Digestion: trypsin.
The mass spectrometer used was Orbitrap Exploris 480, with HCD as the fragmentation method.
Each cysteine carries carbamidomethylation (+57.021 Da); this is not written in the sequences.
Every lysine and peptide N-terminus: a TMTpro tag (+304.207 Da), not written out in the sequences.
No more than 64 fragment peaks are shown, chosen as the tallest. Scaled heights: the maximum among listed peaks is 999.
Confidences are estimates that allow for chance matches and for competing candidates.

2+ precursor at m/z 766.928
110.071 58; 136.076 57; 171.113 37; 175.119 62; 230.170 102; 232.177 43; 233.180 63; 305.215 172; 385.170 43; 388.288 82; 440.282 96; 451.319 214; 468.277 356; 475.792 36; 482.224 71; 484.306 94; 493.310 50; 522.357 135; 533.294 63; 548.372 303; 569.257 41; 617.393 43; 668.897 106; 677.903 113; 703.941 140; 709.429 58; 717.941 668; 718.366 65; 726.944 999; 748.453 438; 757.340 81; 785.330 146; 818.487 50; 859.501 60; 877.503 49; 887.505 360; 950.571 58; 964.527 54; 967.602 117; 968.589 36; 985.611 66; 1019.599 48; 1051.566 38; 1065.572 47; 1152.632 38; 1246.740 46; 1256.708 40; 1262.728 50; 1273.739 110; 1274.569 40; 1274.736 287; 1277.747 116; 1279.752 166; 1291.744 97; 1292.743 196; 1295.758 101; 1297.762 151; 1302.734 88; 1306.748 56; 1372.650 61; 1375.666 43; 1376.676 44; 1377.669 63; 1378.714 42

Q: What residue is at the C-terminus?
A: Lysine, written K.

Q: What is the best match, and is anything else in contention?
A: YPPRS[+79.9663]PK
Confidence: almost certain

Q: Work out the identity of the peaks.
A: {"451.32": "y1 +K", "548.37": "y2 +P", "1065.57": "y6", "533.29": "y6(2+)", "468.28": "b1 +Y", "818.49": "b4 +PPR", "617.39": "y3-98", "967.60": "y6-98", "484.31": "y6-98(2+)", "887.51": "b5-98", "440.28": "a1", "717.94": "p-98(2+)", "136.08": "imm(Y)", "305.22": "intact tag"}

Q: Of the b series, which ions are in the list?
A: b1 and b4.